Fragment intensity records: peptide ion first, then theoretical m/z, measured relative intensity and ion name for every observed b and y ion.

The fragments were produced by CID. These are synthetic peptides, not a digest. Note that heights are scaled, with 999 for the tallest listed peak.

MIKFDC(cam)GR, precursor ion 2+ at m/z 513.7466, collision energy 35
	175.119; 12 "y(1)"
	232.140; 6 "y(2)"
	245.132; 45 "b(2)"
	254.103; 2 "y(4)^2+"
	318.165; 3 "b(5)^2+"
	327.637; 6 "y(5)^2+"
	373.227; 30 "b(3)"
	391.684; 999 "y(6)^2+"
	392.171; 999 "y(3)"
	398.180; 4 "b(6)^2+"
	426.691; 6 "b(7)^2+"
	448.226; 81 "y(7)^2+"
	507.198; 187 "y(4)"
	520.295; 53 "b(4)"
	635.322; 123 "b(5)"
	654.266; 640 "y(5)"
	782.361; 368 "y(6)"
	795.353; 5 "b(6)"
	852.374; 19 "b(7)"
	895.445; 35 "y(7)"

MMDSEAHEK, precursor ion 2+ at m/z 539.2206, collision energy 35
	263.088; 144 "b(2)"
	276.155; 98 "y(2)"
	307.151; 11 "y(5)^2+"
	350.667; 37 "y(6)^2+"
	378.115; 107 "b(3)"
	401.647; 27 "b(7)^2+"
	408.180; 89 "y(7)^2+"
	413.214; 86 "y(3)"
	465.147; 47 "b(4)"
	466.168; 45 "b(8)^2+"
	484.251; 192 "y(4)"
	613.294; 130 "y(5)"
	665.227; 122 "b(6)"
	700.326; 356 "y(6)"
	802.286; 118 "b(7)"
	815.353; 999 "y(7)"
	931.328; 62 "b(8)"
	946.393; 235 "y(8)"

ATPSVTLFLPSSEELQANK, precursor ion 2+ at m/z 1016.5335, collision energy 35
	332.193; 12 "y(3)"
	357.177; 28 "b(4)"
	460.251; 30 "y(4)"
	503.246; 12 "y(9)^2+"
	551.772; 69 "y(10)^2+"
	557.293; 12 "b(6)"
	573.336; 59 "y(5)"
	670.377; 59 "b(7)"
	702.378; 14 "y(6)"
	738.391; 28 "y(13)^2+"
	788.914; 24 "y(14)^2+"
	817.445; 165 "b(8)"
	918.453; 39 "y(8)"
	930.491; 614 "y(17)^2+"
	930.529; 614 "b(9)"
	981.015; 97 "y(18)^2+"
	1005.485; 67 "y(9)"
	1102.537; 999 "y(10)"
	1201.646; 49 "b(12)"
	1215.622; 350 "y(11)"
	1330.689; 7 "b(13)"
	1362.690; 340 "y(12)"
	1475.774; 82 "y(13)"
	1576.822; 82 "y(14)"
	1675.890; 25 "y(15)"
	1885.954; 12 "b(18)"

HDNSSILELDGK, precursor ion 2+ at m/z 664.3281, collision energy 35
	204.134; 270 "y(2)"
	253.093; 459 "b(2)"
	319.161; 242 "y(3)"
	327.646; 4 "b(6)^2+"
	337.690; 1 "y(6)^2+"
	367.136; 77 "b(3)"
	384.188; 26 "b(7)^2+"
	394.232; 2 "y(7)^2+"
	432.245; 424 "y(4)"
	448.709; 9 "b(8)^2+"
	454.168; 93 "b(4)"
	481.264; 12 "y(9)^2+"
	505.251; 67 "b(9)^2+"
	538.285; 7 "y(10)^2+"
	541.200; 69 "b(5)"
	561.288; 323 "y(5)"
	591.275; 21 "b(11)^2+"
	654.284; 203 "b(6)"
	674.372; 269 "y(6)"
	767.368; 340 "b(7)"
	787.456; 171 "y(7)"
	874.488; 239 "y(8)"
	896.411; 541 "b(8)"
	961.520; 405 "y(9)"
	1009.495; 277 "b(9)"
	1075.563; 999 "y(10)"
	1124.522; 835 "b(10)"
	1181.543; 105 "b(11)"
	1190.590; 754 "y(11)"

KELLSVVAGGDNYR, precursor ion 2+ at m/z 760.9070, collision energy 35
	258.145; 63 "b(2)"
	338.182; 21 "y(2)"
	371.229; 77 "b(3)"
	376.670; 8 "y(7)^2+"
	385.245; 9 "b(7)^2+"
	426.204; 36 "y(8)^2+"
	449.274; 2 "b(9)^2+"
	452.225; 168 "y(3)"
	477.785; 1 "b(10)^2+"
	484.313; 111 "b(4)"
	519.254; 20 "y(10)^2+"
	535.298; 35 "b(11)^2+"
	567.252; 35 "y(4)"
	571.345; 208 "b(5)"
	575.796; 17 "y(11)^2+"
	592.320; 12 "b(12)^2+"
	624.274; 166 "y(5)"
	632.338; 65 "y(12)^2+"
	670.413; 242 "b(6)"
	681.295; 602 "y(6)"
	696.859; 149 "y(13)^2+"
	752.332; 999 "y(7)"
	769.482; 77 "b(7)"
	840.519; 294 "b(8)"
	851.401; 673 "y(8)"
	897.540; 74 "b(9)"
	950.469; 260 "y(9)"
	954.562; 23 "b(10)"
	1037.501; 514 "y(10)"
	1069.589; 133 "b(11)"
	1150.585; 138 "y(11)"
	1183.632; 6 "b(12)"
	1263.669; 132 "y(12)"
	1346.695; 35 "b(13)"
	1392.712; 98 "y(13)"

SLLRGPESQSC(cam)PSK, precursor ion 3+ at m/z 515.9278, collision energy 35
	147.113; 1 "y(1)"
	201.123; 92 "b(2)"
	234.145; 4 "y(2)"
	235.658; 3 "b(4)^2+"
	264.169; 2 "b(5)^2+"
	289.634; 7 "y(5)^2+"
	312.695; 4 "b(6)^2+"
	314.207; 9 "b(3)"
	331.198; 41 "y(3)"
	353.663; 10 "y(6)^2+"
	377.216; 35 "b(7)^2+"
	397.179; 46 "y(7)^2+"
	420.732; 31 "b(8)^2+"
	461.700; 6 "y(8)^2+"
	470.309; 35 "b(4)"
	484.762; 75 "b(9)^2+"
	491.228; 42 "y(4)"
	510.227; 39 "y(9)^2+"
	527.330; 11 "b(5)"
	528.278; 26 "b(10)^2+"
	538.737; 30 "y(10)^2+"
	578.260; 141 "y(5)"
	608.293; 36 "b(11)^2+"
	616.788; 54 "y(11)^2+"
	624.383; 2 "b(6)"
	656.819; 12 "b(12)^2+"
	673.330; 999 "y(12)^2+"
	700.335; 19 "b(13)^2+"
	706.319; 31 "y(6)"
	729.872; 12 "y(13)^2+"
	753.425; 53 "b(7)"
	793.351; 41 "y(7)"
	840.457; 15 "b(8)"
	922.393; 4 "y(8)"
	968.516; 4 "b(9)"
	1055.548; 1 "b(10)"
	1076.468; 2 "y(10)"

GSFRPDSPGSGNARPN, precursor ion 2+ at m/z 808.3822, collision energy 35
	230.114; 7 "y(2)"
	292.129; 3 "b(3)"
	386.215; 1 "y(3)"
	448.230; 77 "b(4)"
	451.212; 3 "b(9)^2+"
	457.252; 6 "y(4)"
	494.728; 5 "b(10)^2+"
	523.239; 1 "b(11)^2+"
	545.283; 4 "b(5)"
	571.295; 3 "y(5)"
	580.260; 9 "b(12)^2+"
	584.771; 3 "y(12)^2+"
	615.779; 9 "b(13)^2+"
	628.316; 5 "y(6)"
	660.310; 999 "b(6)"
	693.829; 256 "b(14)^2+"
	715.348; 15 "y(7)"
	736.355; 18 "y(14)^2+"
	742.355; 54 "b(15)^2+"
	747.342; 80 "b(7)"
	772.370; 56 "y(8)"
	779.871; 1 "y(15)^2+"
	844.395; 3 "b(8)"
	869.422; 85 "y(9)"
	901.416; 13 "b(9)"
	956.454; 744 "y(10)"
	988.448; 11 "b(10)"
	1045.470; 4 "b(11)"
	1071.481; 5 "y(11)"
	1159.513; 13 "b(12)"
	1168.534; 95 "y(12)"
	1230.550; 18 "b(13)"
	1386.651; 4 "b(14)"

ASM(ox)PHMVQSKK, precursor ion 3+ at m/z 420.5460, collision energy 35
	147.113; 30 "y(1)"
	159.076; 110 "b(2)"
	275.208; 8 "y(2)"
	295.187; 15 "y(5)^2+"
	306.112; 25 "b(3)"
	360.707; 56 "y(6)^2+"
	362.240; 52 "y(3)"
	385.670; 38 "b(7)^2+"
	403.165; 156 "b(4)"
	429.237; 88 "y(7)^2+"
	449.699; 20 "b(8)^2+"
	477.763; 364 "y(8)^2+"
	490.298; 39 "y(4)"
	493.215; 22 "b(9)^2+"
	540.224; 27 "b(5)"
	551.281; 999 "y(9)^2+"
	557.263; 80 "b(10)^2+"
	589.367; 20 "y(5)"
	594.797; 336 "y(10)^2+"
	671.264; 14 "b(6)"
	720.407; 8 "y(6)"
	857.466; 3 "y(7)"
	898.391; 7 "b(8)"
	954.519; 1 "y(8)"
	985.423; 7 "b(9)"

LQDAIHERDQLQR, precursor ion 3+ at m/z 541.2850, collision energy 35
	175.119; 10 "y(1)"
	242.150; 56 "b(2)"
	303.178; 5 "y(2)"
	357.177; 21 "b(3)"
	408.228; 19 "y(6)^2+"
	416.262; 3 "y(3)"
	428.214; 11 "b(4)"
	472.749; 32 "y(7)^2+"
	482.254; 8 "b(8)^2+"
	539.767; 1 "b(9)^2+"
	541.279; 2 "y(8)^2+"
	541.298; 2 "b(5)"
	544.320; 4 "y(4)"
	597.821; 66 "y(9)^2+"
	633.339; 118 "y(10)^2+"
	659.347; 6 "y(5)"
	660.339; 8 "b(11)^2+"
	678.357; 9 "b(6)"
	690.853; 999 "y(11)^2+"
	724.368; 15 "b(12)^2+"
	754.882; 123 "y(12)^2+"
	807.400; 5 "b(7)"
	815.448; 1 "y(6)"
	944.491; 2 "y(7)"
	1078.528; 1 "b(9)"
	1206.586; 1 "b(10)"